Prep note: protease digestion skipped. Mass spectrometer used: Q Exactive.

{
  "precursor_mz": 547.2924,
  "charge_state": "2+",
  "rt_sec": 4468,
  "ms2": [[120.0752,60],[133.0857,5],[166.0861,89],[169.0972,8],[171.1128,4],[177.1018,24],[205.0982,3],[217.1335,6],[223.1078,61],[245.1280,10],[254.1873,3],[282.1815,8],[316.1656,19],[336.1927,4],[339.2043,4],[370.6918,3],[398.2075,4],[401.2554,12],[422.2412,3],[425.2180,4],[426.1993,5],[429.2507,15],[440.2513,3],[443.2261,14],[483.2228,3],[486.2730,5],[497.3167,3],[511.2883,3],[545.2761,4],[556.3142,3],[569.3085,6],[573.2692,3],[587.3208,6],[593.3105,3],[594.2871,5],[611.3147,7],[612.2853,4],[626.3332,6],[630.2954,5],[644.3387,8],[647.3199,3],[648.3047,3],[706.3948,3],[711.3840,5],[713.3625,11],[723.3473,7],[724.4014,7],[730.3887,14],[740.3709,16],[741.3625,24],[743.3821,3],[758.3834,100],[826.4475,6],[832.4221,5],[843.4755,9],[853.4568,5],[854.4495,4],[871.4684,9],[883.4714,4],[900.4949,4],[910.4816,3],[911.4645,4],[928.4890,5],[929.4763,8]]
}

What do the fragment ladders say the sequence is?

The precursor's neutral mass is 1092.570 Da, given m/z 547.2924 and charge 2+.

y series, read from the C-terminus, beginning at water plus a proton (19.018):
y1 166.0861: +147.0683 = F
y2 223.1078: +57.0217 = G
y3 336.1927: +113.0849 = L/I
Mass difference, last y ion to MH+: 757.38 = an unassigned stretch

For the b series, read from the N-terminus and start from a proton (1.007):
b2 245.1280: +244.1207 = possibly F + P, or L/I + M
b3 316.1656: +71.0376 = A
b4 429.2507: +113.0851 = L/I
b5 486.2730: +57.0223 = G
b6 587.3208: +101.0478 = T
b7 644.3387: +57.0179 = G
b8 758.3834: +114.0447 = N
b9 871.4684: +113.0850 = L/I
b10 928.4890: +57.0206 = G
MH+ minus water minus the last b ion: 147.08 = F

Partial sequence: (244.1207 Da)ALGTGNLGF. L is written for L/I.

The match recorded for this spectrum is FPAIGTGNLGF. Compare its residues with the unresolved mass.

244.1207 Da is FP, whose residues add up to 244.121.
Whole peptide: calculated 1092.560 Da, measured 1092.570.

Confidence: almost certain, 98%
Fragment annotation:
ion	m/z
y1	166.09
y2	223.11
y3	336.19
b2	245.13
b3	316.17
b4	429.25
b5	486.27
b6	587.32
b7	644.34
b8	758.38
b9	871.47
b10	928.49
y2-H2O	205.10
y7-H2O	647.32
y7-NH3	648.30
y9-NH3	832.42
y10-NH3	929.48
b6-H2O	569.31
b7-H2O	626.33
b8-H2O	740.37
b8-NH3	741.36
b9-H2O	853.46
b9-NH3	854.45
b10-H2O	910.48
b10-NH3	911.46
a2	217.13
a4	401.26
a8	730.39
a9	843.48
a10	900.49
internal-PA	169.10
internal-IG	171.11
internal-PAI	282.18
internal-PAIG	339.20
internal-PAIGT	440.25